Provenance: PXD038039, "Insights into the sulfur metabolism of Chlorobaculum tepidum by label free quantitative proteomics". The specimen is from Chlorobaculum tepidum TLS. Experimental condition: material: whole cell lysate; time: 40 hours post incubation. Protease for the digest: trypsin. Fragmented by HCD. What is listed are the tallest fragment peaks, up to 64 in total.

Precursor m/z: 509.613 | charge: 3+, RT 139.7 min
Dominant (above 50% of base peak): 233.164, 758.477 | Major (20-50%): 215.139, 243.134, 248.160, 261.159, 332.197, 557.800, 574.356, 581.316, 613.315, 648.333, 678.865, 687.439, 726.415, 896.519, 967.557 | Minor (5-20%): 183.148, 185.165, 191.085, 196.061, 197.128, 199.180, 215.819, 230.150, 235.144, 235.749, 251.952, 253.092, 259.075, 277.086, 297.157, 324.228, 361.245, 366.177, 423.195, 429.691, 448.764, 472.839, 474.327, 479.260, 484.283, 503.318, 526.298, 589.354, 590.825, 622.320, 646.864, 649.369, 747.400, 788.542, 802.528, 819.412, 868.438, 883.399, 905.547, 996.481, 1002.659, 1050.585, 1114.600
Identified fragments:
248.160 → y2 +TK
361.245 → y3 +L
474.327 → y4 +I
589.354 → y5 +D
726.415 → y6 +H
896.519 → y8 +GI
448.764 → y8 2+
967.557 → y9 +A
484.283 → y9 2+
1114.600 → y10 +M[+15.9949]
557.800 → y10 2+
622.320 → y11 2+ +E
678.865 → y12 2+ +L
230.150 → y2-H2O
613.315 → y11-H2O 2+
646.864 → y12-CH4SO 2+
366.177 → int(IHD)
423.195 → int(GIHD)
479.260 → int(IHDI)
Peptide: AVLEM[+15.9949]AGIHDILTK
Est. probability: 99%
Modifications: oxidation on M5
Chemical formula: C67H115N17O21S
Calculated monoisotopic mass: 1525.8174 Da
Bond coverage: 10 of 13
Protein match: Small ribosomal subunit protein uS5 (rpsE, Q8KAI8)
Protein positions: 118-131
Protein's organism: Chlorobaculum tepidum